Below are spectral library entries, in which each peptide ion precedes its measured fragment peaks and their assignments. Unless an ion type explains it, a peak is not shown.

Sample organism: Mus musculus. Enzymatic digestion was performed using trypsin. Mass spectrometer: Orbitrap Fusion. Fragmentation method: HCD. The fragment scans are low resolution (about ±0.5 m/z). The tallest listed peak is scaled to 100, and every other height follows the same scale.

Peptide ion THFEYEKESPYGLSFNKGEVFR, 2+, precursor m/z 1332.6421
136.08	2	imm Y
175.13	17	y1
211.12	3	a2
222.14	6	b2-NH3
239.17	45	b2
322.23	10	y2
368.18	4	b3-H2O
386.27	39	b3
387.20	8	b3 isotope
421.33	14	y3
487.21	5	a4
497.35	4	b4-H2O
515.30	40	b4
516.26	9	b4 isotope
550.26	6	y4
607.36	26	y5
608.37	10	y5 isotope
650.41	10	a5
678.41	27	b5
679.31	10	b5 isotope
735.44	12	y6
736.47	6	y6 isotope
779.40	8	a6
789.31	6	b6-H2O
807.40	42	b6
808.40	22	b6 isotope
849.53	12	y7
935.48	29	b7
936.49	13	b7 isotope
996.64	13	y8
997.63	7	y8 isotope
1046.55	35	b8-H2O
1064.53	30	b8
1075.81	17	y18++
1083.61	28	y9
1084.68	20	y9 isotope
1133.58	14	b9-H2O
1140.36	23	y19++
1151.55	43	b9
1152.54	23	b9 isotope
1196.66	11	y10
1213.97	72	y20++
1253.78	18	y11
1323.99	100	parent-H2O++
1411.64	6	b11
1412.65	3	b11 isotope
1416.69	3	y12
1513.83	16	y13
1514.84	16	y13 isotope
1581.71	2	b13
1600.83	10	y14
1601.87	9	y14 isotope
1711.86	1	y15-H2O
1729.96	3	y15
1857.96	2	y16
1858.96	3	y16 isotope
Conf.: 99%

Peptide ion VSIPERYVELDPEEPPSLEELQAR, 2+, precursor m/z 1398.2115
175.11	8	y1
374.17	2	y3
487.23	8	y4
488.22	1	y4 isotope
616.31	4	y5
1073.62	8	b9
1074.64	5	b9 isotope
1122.61	4	y10-NH3
1123.60	3	y10-NH3 isotope
1135.79	4	y19++
1139.64	30	y10
1140.68	23	y10 isotope
1268.60	4	y11
1301.70	100	b11
1389.96	12	parent-NH3++
1494.74	25	y13
1656.81	2	b14
1657.82	2	b14 isotope
Conf.: 99%

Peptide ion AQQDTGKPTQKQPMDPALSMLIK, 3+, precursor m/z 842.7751
129.18	52	y1-H2O
147.00	27	y1
183.07	28	b2-NH3
200.10	67	b2
242.09	24	y2-H2O
260.18	18	y2
328.23	13	b3
443.26	14	b4
583.34	16	b6-H2O or b11-H2O++
592.59	16	b11++
608.60	36	y11++ or b17+++
647.55	31	b12-H2O++
656.56	90	b12++
663.56	23	y12-H2O++
729.50	20	b7
736.16	80	y13++
872.57	98	y8
873.58	56	y8 isotope
987.64	30	y9
1012.28	21	b19++
1042.81	29	y19++
1164.31	60	y21++
1183.58	27	b11
1184.66	25	b11 isotope
1215.66	100	y11
1216.72	75	y11 isotope
1311.61	16	b12
Conf.: 99%

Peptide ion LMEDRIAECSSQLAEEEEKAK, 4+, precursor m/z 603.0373
129.14	24	y1-H2O
147.08	11	y1
201.08	10	y2-NH3
217.16	86	a2
218.15	16	y2
245.15	19	b2
346.29	16	y3
431.88	8	y7++
467.36	28	y8++
475.24	19	y4
523.71	13	y9++
679.55	19	y18+++
682.51	20	b12++
722.29	38	y19+++
733.38	42	y6
766.32	100	y20+++
844.41	18	y7-H2O
845.41	19	y7-NH3
862.44	63	y7
863.52	33	y7 isotope
933.49	92	y8
934.49	50	y8 isotope
958.47	9	b8
1046.58	35	y9
1047.58	24	y9 isotope
1061.42	5	b9
1235.57	3	b11
1363.61	5	b12
1364.63	4	b12 isotope
Conf.: 99%

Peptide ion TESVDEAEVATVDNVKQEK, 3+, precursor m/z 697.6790
129.10	100	y1-H2O
147.08	45	y1
203.16	93	a2
231.16	95	b2
300.19	33	b3-H2O
318.15	22	b3
480.67	21	b9++ or y8++
532.43	23	y4
566.46	44	y10++
680.41	52	y12++
716.28	52	y13++
745.42	28	y6
837.82	45	y15++
860.36	44	y7
931.18	83	y17++
960.52	44	b9
1060.59	41	y9
1061.55	26	y9 isotope
1131.63	54	y10
1230.71	24	y11
1359.74	7	y12
1360.77	4	y12 isotope
1430.80	2	y13
Conf.: 90%